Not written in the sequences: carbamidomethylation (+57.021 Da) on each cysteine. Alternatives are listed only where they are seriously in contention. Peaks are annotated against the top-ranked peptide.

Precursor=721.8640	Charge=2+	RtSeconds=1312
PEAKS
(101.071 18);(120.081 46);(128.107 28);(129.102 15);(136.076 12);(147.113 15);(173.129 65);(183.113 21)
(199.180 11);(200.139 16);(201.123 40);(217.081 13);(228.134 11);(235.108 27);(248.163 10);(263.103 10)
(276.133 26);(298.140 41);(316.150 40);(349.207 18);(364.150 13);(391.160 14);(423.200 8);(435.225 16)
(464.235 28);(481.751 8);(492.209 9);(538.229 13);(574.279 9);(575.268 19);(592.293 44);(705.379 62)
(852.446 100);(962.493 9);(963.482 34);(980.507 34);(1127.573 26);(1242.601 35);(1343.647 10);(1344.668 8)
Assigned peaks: y(1) +K at 147.11, y(2) +T at 248.16, y(3) +T at 349.21, y(4) +D at 464.24, y(5) +Q at 592.29, y(6) +I at 705.38, y(7) +F at 852.45, y(8) +Q at 980.51, y(9) +F at 1127.57, y(10) +D at 1242.60, y(11) +T at 1343.65, b(2) +VT at 201.12, b(3) +D at 316.15, y(1)-18 at 129.10, y(5)-18 at 574.28, y(5)-17 at 575.27, y(8)-18 at 962.49, y(8)-17 at 963.48, y(8)-18^2 at 481.75, b(2)-18 at 183.11, b(3)-18 at 298.14, a(2) at 173.13, int TD at 217.08, int DF-28 at 235.11, int DF at 263.10, int FQ at 276.13, int TDF at 364.15, int DFQ at 391.16, int FQF at 423.20, int TDFQ at 492.21, int DFQF at 538.23, Q immonium at 101.07, F immonium at 120.08
Hits: {"VTDFQFIQDTTK": "99%"}
Theoretical neutral mass: 1441.7089 Da
Share of listed intensity explained: 90%
Backbone bonds with an ion: 11 of 11
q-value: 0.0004
Species: Saccharomyces cerevisiae

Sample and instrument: The sample originates from Saccharomyces cerevisiae. Experimental condition: strain: W303 background; material: cell extract immunoprecipitate; time: mid S-phase; extract: IgG immunoprecipitation, gel lane cut into 40 slices. Protease used: trypsin. The mass spectrometer was Orbitrap Exploris 480.